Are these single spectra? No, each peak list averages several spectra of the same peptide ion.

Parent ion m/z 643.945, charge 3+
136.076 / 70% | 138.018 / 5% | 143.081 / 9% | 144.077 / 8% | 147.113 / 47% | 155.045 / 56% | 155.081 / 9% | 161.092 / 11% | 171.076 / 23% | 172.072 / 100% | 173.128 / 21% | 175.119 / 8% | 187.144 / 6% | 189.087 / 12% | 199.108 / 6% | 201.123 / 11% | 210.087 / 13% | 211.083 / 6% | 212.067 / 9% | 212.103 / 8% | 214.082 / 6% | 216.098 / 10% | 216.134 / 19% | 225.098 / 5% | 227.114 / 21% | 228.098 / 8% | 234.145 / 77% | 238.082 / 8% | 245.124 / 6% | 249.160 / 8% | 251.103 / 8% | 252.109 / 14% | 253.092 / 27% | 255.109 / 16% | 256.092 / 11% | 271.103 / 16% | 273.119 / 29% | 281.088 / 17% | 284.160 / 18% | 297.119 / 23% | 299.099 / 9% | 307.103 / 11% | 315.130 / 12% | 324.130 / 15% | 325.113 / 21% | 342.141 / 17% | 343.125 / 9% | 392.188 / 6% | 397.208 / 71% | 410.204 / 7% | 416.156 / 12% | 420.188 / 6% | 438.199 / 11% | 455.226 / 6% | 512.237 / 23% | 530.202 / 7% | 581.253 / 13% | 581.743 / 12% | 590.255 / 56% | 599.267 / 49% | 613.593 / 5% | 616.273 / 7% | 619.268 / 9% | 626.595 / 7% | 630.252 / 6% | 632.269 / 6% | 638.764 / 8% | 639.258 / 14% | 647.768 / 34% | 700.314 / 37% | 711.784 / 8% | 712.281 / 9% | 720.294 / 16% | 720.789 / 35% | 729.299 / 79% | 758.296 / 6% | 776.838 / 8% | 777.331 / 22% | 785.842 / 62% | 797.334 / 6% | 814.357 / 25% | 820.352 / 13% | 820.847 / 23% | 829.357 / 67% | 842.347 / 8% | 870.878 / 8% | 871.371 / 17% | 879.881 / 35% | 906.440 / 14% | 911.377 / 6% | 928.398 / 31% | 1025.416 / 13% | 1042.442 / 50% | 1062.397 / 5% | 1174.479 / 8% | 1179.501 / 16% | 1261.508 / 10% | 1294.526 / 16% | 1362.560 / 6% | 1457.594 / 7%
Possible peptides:
1. GNTSLYDHNNNTSDYSK - secure
Elemental formula: C79H116N24O33
Calculated mass: 1928.8137 Da
Explained intensity: 79%
Annotation: {"y1": 147.113, "y2": 234.145, "y3": 397.208, "y3^2": 199.108, "y4": 512.237, "y5": 599.267, "y6": 700.314, "y7": 814.357, "y8": 928.398, "y9": 1042.442, "y10": 1179.501, "y10^2": 590.255, "y11": 1294.526, "y11^2": 647.768, "y12": 1457.594, "y12^2": 729.299, "y13^2": 785.842, "y14^2": 829.357, "y15^2": 879.881, "b2": 172.072, "b3": 273.119, "y2-18": 216.134, "y5-18": 581.253, "y7-17": 797.334, "y8-17": 911.377, "y9-17": 1025.416, "y10-17^2": 581.743, "y11-18^2": 638.764, "y11-17^2": 639.258, "y12-18^2": 720.294, "y12-17^2": 720.789, "y13-18^2": 776.838, "y13-17^2": 777.331, "y14-18^2": 820.352, "y14-17^2": 820.847, "y15-18^2": 870.878, "b2-17": 155.045, "b3-18": 255.109, "b3-17": 256.092, "b4-18": 342.141, "b4-17": 343.125, "b5-18": 455.226, "b6-17": 619.268, "a2": 144.077, "a3": 245.124, "internal-TS-28": 161.092, "internal-TS-18": 171.076, "internal-SL-28": 173.128, "internal-TS": 189.087, "internal-SL": 201.123, "internal-NT": 216.098, "internal-DH-28": 225.098, "internal-YS": 251.103, "internal-HN": 252.109, "internal-DH": 253.092, "internal-LYD": 392.188, "internal-YDH": 416.156, "internal-YDHN": 530.202, "imm(Y)": 136.076, "y15-18^2 13C": 871.371}

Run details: Organism of origin: Escherichia coli. Acquired with HCD fragmentation.